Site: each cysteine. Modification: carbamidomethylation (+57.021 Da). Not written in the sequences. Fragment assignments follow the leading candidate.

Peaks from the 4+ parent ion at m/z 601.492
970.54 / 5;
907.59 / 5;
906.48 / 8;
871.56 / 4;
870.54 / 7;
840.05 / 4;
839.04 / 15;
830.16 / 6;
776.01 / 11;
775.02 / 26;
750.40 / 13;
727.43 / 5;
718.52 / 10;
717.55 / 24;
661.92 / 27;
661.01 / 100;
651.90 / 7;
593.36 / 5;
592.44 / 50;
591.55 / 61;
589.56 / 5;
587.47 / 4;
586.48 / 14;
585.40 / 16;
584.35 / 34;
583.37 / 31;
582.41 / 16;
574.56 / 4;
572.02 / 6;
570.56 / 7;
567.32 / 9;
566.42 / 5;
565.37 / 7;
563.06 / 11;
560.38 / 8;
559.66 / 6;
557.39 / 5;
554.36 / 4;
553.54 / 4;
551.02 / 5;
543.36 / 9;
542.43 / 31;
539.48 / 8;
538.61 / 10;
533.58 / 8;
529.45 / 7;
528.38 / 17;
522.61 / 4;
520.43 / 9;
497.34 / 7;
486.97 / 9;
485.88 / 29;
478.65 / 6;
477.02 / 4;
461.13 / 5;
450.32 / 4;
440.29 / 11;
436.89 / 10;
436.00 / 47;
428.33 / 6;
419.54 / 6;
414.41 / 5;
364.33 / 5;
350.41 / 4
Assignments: [(661.01, "y11++"), (717.55, "y12++ +I"), (775.02, "y13++ +D"), (839.04, "y14++ +Q"), (567.32, "b5+"), (970.54, "b8+ +CQD"), (485.88, "b8++"), (542.43, "b9++ +I")]
Call: SEHNVCQDIDECTAGTHNCR (very likely, 85%)
Elemental formula: C91H143N33O38S3 | Protein: EGF-containing fibulin-like extracellular matrix protein 1 (EFEMP1, Q12805) | Position in protein: 166-185 | Measured neutral mass: 2401.939 Da | Termini: one end was not made by the enzyme

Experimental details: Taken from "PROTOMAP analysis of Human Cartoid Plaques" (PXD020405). Sample: Homo sapiens. Cleavage enzyme: trypsin. Which fragmentation method? CID. Fragment tolerance: 0.5 m/z.